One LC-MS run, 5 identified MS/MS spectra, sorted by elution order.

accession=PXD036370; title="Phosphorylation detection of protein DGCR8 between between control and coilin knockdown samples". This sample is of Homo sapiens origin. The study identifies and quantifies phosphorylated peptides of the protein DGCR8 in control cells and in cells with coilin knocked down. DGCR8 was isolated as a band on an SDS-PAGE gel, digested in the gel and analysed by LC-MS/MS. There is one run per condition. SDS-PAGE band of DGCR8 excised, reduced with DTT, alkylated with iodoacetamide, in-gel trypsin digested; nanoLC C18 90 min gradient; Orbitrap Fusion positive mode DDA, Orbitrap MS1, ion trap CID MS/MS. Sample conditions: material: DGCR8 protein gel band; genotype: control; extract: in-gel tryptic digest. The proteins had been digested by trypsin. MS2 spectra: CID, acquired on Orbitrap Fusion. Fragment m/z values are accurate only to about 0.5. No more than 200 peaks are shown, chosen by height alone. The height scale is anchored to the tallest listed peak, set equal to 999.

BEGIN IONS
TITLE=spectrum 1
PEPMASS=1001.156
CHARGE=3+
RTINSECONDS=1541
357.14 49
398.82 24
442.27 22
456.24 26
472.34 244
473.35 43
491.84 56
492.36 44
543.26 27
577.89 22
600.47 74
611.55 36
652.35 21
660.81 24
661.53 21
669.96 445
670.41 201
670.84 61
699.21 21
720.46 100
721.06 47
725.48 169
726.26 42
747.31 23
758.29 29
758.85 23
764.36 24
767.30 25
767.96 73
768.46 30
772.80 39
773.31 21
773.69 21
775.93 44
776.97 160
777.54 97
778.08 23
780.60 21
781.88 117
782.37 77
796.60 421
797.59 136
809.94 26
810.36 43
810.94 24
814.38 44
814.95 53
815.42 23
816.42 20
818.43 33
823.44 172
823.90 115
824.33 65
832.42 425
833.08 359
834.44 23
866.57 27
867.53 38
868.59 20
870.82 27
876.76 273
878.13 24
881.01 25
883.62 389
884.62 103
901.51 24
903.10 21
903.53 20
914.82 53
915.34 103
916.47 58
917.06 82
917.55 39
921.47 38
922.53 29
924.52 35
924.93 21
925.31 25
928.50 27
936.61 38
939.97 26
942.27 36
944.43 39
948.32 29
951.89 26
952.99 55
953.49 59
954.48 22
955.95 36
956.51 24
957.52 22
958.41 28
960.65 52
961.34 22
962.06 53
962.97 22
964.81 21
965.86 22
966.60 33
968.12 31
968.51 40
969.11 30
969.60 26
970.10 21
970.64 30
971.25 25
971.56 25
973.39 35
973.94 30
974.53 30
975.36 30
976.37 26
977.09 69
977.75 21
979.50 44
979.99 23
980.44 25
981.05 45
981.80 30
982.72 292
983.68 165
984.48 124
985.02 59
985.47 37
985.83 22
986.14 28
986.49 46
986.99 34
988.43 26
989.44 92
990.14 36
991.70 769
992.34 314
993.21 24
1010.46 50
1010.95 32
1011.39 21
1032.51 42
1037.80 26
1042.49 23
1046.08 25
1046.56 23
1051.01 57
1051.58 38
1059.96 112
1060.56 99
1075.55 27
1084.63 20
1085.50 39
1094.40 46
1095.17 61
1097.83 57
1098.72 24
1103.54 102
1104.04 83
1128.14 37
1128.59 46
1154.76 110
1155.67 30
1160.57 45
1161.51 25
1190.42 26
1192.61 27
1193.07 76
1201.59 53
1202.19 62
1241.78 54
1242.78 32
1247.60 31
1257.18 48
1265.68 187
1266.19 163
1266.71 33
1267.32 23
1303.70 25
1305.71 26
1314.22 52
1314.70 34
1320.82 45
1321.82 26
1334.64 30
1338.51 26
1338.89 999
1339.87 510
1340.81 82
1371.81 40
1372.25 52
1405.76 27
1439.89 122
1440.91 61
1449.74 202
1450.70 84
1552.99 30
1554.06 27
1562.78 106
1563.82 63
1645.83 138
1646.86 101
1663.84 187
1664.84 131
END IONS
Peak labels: y(4) (472.34) | y(5) (600.47) | y(7) (796.60) | y(8) (883.62) | y(9) (982.72) | y(11) (1154.76) | y(12) (1241.78) | y(13) (1338.89) | y(13)^2 (669.96) | y(14) (1439.89) | y(14)^2 (720.46) | y(15) (1552.99) | y(15)^2 (776.97) | b(6) (747.31) | b(7) (903.53) | b(8) (1032.51) | b(9) (1160.57) | b(10) (1247.60) | b(11) (1334.64) | b(12) (1449.74) | b(12)^2 (725.48) | b(13) (1562.78) | b(13)^2 (781.88) | b(14) (1663.84) | b(14)^2 (832.42) | b(19)^2 (1059.96) | b(20)^2 (1103.54) | b(23)^2 (1265.68) | b(14)-18 (1645.83) | b(14)-18^2 (823.44) | y(24)^3 or b(24)^3 (876.76) | y(4) M+1 (473.35) | y(7) M+1 (797.59) | y(8) M+1 (884.62) | y(9) M+1 (983.68) | y(11) M+1 (1155.67) | b(9) M+1 (1161.51) | y(12) M+1 (1242.78) | y(13) M+1 (1339.87) | y(14) M+1 (1440.91) | b(12) M+1 (1450.70) | y(15) M+1 (1554.06) | b(13) M+1 (1563.82) | b(14)-18 M+1 (1646.86) | b(14) M+1 (1664.84)
Suggested sequence: MKDNEEREQSSDLTPSGDVSPVKPLSR, 0.99
Modified residues: none; Calculated monoisotopic mass: 3000.4458 Da; Share of listed intensity explained: 49%; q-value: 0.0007; Protein's organism: Homo sapiens

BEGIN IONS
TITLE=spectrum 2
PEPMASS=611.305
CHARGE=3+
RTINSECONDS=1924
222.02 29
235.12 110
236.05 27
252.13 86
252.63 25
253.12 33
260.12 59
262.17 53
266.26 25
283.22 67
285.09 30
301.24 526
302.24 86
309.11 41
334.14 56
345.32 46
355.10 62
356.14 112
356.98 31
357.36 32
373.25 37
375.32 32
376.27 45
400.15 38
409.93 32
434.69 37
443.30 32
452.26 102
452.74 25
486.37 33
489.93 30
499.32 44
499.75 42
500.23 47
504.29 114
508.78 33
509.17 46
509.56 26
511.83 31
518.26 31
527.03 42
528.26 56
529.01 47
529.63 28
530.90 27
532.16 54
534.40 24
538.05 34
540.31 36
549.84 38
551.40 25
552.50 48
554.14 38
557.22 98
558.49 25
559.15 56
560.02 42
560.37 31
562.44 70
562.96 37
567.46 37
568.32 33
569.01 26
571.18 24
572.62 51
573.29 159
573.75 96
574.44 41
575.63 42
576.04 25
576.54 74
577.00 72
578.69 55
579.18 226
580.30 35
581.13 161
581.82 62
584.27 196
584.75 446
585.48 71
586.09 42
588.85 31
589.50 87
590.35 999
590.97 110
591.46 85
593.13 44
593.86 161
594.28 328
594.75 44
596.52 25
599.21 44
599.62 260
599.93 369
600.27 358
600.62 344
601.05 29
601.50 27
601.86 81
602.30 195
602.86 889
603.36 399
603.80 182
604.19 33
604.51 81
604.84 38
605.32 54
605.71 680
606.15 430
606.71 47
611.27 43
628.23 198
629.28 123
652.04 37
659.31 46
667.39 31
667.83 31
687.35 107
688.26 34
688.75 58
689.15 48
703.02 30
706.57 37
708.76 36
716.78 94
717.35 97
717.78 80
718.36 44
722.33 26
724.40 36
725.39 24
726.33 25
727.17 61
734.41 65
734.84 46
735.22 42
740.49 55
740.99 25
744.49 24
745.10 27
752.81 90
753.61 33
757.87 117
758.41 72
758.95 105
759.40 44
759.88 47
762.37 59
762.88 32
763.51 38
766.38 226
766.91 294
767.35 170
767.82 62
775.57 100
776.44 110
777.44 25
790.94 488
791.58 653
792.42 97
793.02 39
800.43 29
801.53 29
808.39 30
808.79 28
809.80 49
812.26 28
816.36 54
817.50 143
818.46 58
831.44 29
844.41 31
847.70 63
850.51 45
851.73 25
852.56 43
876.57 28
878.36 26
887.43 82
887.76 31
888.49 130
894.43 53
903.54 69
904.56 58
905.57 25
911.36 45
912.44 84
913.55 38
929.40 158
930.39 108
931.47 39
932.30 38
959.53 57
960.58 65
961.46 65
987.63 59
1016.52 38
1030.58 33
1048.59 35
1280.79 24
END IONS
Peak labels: y(3) (301.24) | y(5) (499.32) | y(7) (775.57) | y(8) (903.54) | y(8)^2 (452.26) | y(15)^2 (790.94) | b(2) (252.13) | b(3) (309.11) | b(8) (816.36) | b(9) (929.40) | b(13)^2 (716.78) | b(14)^2 (766.38) | b(2)-17 (235.12) | b(11)-18^2 or y(11)-18^2 (593.86) | y(11)^2 or b(11)^2 (602.86) | b(6) or y(6) (628.23) | precursor-18^3 (605.71) | b(9) M+1 (930.39)
Suggested sequence: NHGM(+15.99)GDTSIKFEVVPGK, 0.99
Modified residues: oxidation on M4; Calculated monoisotopic mass: 1830.8934 Da; Share of listed intensity explained: 23%; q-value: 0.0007; Protein's organism: Homo sapiens

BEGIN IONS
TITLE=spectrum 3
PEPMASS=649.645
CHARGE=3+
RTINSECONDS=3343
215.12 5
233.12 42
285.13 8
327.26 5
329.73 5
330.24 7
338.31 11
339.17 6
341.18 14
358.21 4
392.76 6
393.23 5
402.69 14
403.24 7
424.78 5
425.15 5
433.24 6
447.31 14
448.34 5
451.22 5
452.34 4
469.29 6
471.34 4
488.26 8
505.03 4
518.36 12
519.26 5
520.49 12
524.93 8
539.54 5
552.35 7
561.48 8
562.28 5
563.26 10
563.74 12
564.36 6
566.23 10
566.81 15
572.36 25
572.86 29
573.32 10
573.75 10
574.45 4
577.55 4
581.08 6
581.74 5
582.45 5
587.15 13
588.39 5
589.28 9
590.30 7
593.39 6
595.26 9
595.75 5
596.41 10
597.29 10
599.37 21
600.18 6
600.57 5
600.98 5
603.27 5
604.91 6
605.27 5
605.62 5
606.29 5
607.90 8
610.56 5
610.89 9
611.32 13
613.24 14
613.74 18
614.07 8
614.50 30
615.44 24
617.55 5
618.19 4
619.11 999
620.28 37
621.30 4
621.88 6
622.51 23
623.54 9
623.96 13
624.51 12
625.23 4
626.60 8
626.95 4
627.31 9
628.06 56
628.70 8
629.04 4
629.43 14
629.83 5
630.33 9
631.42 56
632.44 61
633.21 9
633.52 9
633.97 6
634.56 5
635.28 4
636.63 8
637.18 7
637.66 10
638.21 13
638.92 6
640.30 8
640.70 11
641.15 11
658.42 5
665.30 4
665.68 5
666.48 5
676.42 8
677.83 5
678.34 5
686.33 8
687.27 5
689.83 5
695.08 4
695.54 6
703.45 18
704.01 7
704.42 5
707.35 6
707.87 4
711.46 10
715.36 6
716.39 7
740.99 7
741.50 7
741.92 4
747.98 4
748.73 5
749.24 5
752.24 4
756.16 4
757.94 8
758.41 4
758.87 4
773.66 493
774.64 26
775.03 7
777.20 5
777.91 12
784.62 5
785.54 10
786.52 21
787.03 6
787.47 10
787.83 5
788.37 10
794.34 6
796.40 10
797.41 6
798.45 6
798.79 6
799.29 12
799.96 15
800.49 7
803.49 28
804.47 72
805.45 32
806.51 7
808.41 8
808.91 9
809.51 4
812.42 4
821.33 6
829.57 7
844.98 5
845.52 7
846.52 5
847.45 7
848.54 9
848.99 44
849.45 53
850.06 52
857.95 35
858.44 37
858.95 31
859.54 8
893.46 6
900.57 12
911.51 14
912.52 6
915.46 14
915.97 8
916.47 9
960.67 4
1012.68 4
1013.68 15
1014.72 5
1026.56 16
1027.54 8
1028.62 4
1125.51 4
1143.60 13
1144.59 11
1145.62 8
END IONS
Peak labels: y(2) (233.12) | y(7) (803.49) | b(8) (804.47) | b(12)^2 (572.86) | b(17)^2 (857.95) | b(8)-18 (786.52) | b(17)-18^2 (848.99) | b(8) M+1 (805.45)
Suggested sequence: M(+15.99)SIVASAQPGGEPLC(+57.02)TVDV, 0.90
Modified residues: oxidation on M1 and carbamidomethylation on C15; Calculated monoisotopic mass: 1945.9125 Da; Share of listed intensity explained: 8%; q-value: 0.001; Protein's organism: Homo sapiens

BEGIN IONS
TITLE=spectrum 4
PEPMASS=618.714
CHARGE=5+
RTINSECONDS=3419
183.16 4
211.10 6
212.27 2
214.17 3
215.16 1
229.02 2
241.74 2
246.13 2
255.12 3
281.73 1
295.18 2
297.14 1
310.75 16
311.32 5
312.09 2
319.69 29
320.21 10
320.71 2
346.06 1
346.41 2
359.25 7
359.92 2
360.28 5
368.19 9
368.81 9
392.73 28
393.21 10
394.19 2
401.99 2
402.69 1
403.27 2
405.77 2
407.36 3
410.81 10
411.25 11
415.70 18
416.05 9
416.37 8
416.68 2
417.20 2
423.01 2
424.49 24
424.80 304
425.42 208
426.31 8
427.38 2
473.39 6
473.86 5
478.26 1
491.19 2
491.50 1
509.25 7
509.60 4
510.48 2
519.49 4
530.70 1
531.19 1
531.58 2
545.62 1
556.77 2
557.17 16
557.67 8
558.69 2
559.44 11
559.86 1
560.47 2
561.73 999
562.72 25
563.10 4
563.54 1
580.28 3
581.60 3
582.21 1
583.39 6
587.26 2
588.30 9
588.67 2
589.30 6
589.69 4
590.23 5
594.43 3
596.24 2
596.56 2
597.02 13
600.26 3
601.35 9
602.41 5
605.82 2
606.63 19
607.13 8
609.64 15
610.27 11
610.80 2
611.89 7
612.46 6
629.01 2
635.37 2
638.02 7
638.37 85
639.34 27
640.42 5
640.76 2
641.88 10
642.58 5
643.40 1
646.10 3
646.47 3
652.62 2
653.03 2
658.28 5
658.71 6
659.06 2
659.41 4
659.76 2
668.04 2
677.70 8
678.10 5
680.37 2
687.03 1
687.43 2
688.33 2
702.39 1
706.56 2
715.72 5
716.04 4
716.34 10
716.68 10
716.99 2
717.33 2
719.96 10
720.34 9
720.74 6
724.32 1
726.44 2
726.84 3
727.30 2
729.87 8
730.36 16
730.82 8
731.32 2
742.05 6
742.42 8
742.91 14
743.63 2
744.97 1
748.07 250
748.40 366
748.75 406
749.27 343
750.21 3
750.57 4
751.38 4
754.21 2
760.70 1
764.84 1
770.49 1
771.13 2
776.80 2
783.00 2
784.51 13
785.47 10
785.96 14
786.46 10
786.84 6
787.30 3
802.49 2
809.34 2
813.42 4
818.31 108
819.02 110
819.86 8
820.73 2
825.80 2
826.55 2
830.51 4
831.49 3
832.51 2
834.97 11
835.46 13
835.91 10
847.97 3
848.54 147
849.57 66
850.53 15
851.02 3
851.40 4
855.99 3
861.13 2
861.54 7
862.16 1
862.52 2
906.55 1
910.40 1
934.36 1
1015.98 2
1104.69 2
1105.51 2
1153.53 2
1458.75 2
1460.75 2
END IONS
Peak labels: y(3) (425.42) | y(6)^2 (392.73) | y(19)^3 (748.40) | y(21)^3 (818.31) | b(6) (638.37) | b(6)^2 (319.69) | b(8) (848.54) | b(8)^2 (424.80) | y(3) M+1 (426.31) | b(6) M+1 (639.34) | b(8) M+1 (849.57)
Suggested sequence: GRPPTEPLPDGWIM(+15.99)TFHNSGVPVYLHR, 0.85
Modified residues: oxidation on M14; Calculated monoisotopic mass: 3088.5341 Da; Share of listed intensity explained: 32%; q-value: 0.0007; Protein's organism: Homo sapiens

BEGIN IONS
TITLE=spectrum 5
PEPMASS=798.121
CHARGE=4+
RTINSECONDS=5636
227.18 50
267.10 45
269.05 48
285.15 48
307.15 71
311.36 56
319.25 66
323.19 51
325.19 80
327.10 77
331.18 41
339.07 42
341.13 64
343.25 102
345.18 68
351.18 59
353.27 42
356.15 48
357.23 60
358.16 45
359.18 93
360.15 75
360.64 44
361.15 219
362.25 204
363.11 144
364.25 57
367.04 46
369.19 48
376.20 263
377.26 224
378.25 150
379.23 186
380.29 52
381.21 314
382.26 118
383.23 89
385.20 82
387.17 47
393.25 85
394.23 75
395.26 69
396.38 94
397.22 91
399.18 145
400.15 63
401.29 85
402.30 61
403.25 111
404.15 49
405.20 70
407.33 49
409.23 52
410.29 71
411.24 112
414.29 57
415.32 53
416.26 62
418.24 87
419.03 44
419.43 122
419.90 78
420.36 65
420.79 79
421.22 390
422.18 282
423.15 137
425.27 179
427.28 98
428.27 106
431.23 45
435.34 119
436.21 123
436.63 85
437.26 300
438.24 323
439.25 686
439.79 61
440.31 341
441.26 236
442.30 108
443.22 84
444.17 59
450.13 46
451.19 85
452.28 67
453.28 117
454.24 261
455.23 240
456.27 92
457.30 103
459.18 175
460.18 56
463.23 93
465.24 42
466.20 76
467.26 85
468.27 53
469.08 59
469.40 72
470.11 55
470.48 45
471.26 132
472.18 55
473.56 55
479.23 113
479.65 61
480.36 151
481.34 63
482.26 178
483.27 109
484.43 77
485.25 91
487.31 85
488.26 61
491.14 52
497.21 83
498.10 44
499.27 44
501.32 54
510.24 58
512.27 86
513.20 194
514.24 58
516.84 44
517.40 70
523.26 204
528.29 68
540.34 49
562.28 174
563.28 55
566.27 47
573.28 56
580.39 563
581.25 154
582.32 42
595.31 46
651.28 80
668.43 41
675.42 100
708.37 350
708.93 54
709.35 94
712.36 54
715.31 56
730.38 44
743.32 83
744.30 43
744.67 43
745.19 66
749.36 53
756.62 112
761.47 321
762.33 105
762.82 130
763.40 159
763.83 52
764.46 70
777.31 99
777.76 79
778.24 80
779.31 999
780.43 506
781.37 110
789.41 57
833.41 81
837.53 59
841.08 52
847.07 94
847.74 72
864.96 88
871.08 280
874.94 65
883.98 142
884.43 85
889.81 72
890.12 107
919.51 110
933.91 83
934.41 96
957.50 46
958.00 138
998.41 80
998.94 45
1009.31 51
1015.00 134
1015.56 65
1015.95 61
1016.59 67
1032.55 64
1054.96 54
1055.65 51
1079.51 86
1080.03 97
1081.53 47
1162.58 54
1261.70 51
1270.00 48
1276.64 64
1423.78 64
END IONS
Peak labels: y(3) (319.25) | y(4) (466.20) | y(5) (523.26) | y(6) (580.39) | y(7) (651.28) | y(8) (708.37) | y(9) (837.53) | y(9)^2 (419.43) | y(11) (1081.53) | y(16)^2 (833.41) | y(17)^2 (883.98) | y(19)^2 (1015.00) | y(20)^2 (1079.51) | b(4) (463.23) | b(5) (562.28) | b(6) (675.42) | b(8) (919.51) | b(9) (1032.55) | b(11) (1276.64) | b(12) (1423.78) | b(16)^2 (933.91) | y(6) M+1 (581.25)
Suggested sequence: VEYAVLDELEDFTDNLELDEEGAGGFTAK, 0.90
Modified residues: none; Calculated monoisotopic mass: 3188.4561 Da; Share of listed intensity explained: 14%; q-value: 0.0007; Protein's organism: Homo sapiens